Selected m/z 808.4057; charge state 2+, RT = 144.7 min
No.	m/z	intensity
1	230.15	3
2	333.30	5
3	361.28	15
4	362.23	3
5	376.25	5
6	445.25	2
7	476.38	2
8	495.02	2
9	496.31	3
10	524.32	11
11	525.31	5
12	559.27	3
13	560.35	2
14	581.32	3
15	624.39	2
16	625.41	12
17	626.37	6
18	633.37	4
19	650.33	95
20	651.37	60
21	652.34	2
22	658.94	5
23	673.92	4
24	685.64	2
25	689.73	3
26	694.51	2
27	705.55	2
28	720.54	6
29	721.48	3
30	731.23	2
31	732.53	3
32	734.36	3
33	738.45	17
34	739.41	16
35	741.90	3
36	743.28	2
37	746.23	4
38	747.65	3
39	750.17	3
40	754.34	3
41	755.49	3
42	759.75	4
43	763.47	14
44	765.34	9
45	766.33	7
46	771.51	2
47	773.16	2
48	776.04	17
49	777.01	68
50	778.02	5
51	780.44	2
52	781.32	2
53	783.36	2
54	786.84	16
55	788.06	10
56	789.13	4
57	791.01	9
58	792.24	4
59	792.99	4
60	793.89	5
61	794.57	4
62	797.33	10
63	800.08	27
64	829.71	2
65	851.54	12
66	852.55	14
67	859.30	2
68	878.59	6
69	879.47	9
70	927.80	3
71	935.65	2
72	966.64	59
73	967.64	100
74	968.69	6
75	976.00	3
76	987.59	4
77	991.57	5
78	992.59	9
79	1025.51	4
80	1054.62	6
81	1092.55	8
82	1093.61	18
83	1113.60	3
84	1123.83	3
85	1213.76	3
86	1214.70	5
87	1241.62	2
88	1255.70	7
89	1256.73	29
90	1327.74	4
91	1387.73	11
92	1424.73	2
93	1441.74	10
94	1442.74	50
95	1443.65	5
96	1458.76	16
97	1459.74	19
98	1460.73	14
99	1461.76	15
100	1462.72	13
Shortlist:
  (+229.16)-MYTLLDSC(+57.02)LDR 0.99
Modified residues: a TMT 6/10/11-plex tag on the N-terminus and carbamidomethylation on C8
Formula: C66[13C]4H115N16[15N]O22S2
Calculated mass: 1614.7949 Da
Precursor error: +1.2 ppm
Matched intensity: 29%
Bond coverage: 8 of 10
Species: Homo sapiens
Measured neutral mass: 1614.797 Da
Termini: one end was not made by the enzyme
Order taken from the database: S7-C8, L9-D10
Ion assignments:
  650.33 y5
  966.64 b6
  738.45 b4
  361.28 b1
  625.41 b3
  851.54 b5
  524.32 b2
  1441.74 b10
  765.34 y6
  1092.55 y9
  1255.70 y10
  878.59 y7
  626.37 b3 isotope
  720.54 b4-H2O
  525.31 b2 isotope
  333.30 a1
  991.57 y8
  633.37 y5-NH3
  362.23 b1 isotope
  721.48 b4-H2O isotope
  1213.76 b8

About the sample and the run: The biological material was derived from Homo sapiens. The sample: run type: fraction series; strain: Jurkat; material: cells; health: T-cell acute lymphoblastic leukemia cell line; time: 4 hours; tmt channels: vehicle (DMSO) x3, ALV1 1 µM, ALV2 1 µM; fraction: 17. Digestion protease: trypsin. Data were collected with CID fragmentation on Orbitrap Fusion Lumos. Fragment tolerance: 0.5 m/z.